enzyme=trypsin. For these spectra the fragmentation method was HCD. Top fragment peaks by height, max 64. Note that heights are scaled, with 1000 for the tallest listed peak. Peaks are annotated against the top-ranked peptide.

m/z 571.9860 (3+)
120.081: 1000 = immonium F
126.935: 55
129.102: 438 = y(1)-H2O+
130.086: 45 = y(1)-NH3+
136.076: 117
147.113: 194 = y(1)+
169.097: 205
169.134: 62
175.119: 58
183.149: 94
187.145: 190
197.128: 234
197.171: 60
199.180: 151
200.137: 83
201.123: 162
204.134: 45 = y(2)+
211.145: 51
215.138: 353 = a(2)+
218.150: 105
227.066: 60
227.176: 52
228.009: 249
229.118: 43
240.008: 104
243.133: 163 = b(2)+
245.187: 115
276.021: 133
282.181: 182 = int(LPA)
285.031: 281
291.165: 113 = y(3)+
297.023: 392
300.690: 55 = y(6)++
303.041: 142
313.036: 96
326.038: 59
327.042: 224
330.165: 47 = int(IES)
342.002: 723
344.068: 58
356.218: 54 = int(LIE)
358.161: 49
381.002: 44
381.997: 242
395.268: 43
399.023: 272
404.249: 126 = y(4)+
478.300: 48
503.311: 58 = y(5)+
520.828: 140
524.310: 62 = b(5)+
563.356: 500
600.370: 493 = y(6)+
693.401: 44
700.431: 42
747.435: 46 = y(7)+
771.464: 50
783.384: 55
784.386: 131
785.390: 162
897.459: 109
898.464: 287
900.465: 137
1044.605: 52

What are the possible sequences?
ELPALIESNFPVLSGK [99%]

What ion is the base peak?
m/z: 120.081 | Ion: immonium F | Description: the immonium ion of phenylalanine

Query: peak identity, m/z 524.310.
The ion b(5)+ gives the peak at m/z 524.310; it corresponds to the first 5 residues (ELPAL), charge 1+.